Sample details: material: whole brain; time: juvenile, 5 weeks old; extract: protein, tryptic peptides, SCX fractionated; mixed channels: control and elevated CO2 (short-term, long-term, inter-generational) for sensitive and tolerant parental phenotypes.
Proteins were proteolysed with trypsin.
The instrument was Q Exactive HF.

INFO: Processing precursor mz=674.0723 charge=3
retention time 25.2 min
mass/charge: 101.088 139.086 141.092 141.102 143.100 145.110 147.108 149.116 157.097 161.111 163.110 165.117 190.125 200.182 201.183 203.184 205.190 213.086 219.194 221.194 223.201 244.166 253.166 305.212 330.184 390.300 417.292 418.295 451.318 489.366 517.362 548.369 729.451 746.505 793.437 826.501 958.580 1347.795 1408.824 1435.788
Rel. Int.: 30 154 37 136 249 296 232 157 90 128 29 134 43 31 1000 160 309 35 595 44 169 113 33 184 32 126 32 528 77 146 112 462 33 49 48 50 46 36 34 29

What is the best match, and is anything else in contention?
[iTRAQ8plex]-IVM[Oxidation]ELRPDVVPK[iTRAQ8plex]
Reliability: 99%
Not ruled out: -

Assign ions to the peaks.
451.318: y1 | 548.369: y2 | 746.505: y4 | 958.580: y6 | 418.295: b1 | 517.362: b2 | 793.437: b4 | 390.300: a1 | 489.366: a2 | 305.212: tag ion

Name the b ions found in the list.
b1, b2 and b4.